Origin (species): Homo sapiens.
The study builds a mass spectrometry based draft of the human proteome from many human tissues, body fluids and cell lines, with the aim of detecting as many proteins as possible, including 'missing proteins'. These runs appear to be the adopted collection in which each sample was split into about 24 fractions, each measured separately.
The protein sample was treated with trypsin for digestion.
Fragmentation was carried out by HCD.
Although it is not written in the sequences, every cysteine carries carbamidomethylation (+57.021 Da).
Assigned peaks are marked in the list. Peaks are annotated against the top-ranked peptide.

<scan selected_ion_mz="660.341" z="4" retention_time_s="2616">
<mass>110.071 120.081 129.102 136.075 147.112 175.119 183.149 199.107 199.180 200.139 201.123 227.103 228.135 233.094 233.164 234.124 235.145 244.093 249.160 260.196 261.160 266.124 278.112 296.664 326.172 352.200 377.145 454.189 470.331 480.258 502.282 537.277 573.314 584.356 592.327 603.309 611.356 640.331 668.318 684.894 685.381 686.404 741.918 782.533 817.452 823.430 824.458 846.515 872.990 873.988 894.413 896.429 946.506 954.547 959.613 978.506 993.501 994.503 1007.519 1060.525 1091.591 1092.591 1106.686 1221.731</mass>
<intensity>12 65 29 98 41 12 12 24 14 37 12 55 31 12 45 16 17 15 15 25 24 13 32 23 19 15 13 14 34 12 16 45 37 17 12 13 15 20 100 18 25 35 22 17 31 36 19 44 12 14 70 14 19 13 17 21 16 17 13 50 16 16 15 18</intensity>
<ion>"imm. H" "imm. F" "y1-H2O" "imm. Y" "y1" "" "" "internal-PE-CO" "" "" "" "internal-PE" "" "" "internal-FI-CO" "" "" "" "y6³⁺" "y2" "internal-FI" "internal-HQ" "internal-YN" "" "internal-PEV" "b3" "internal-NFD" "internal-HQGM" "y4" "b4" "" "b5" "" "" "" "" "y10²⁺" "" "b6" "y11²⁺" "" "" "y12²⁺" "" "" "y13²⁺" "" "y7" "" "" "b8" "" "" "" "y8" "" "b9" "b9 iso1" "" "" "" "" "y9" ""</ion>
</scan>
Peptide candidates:
  TLHQGMPEVYNFDFITM(+15.99)KPILK (prob. 99%)
Molecular formula: C122H188N28O33S2 | Theoretical neutral mass: 2637.3335 Da | Intensity explained: 61% | Bonds covered: 16 of 21 | From protein: Phospholipase B-like 1 (PLBD1, Q6P4A8) | Protein positions: 528-549 | Residues whose order the peaks leave open: T1-H3, P7-E8, M17-K18, P19-I20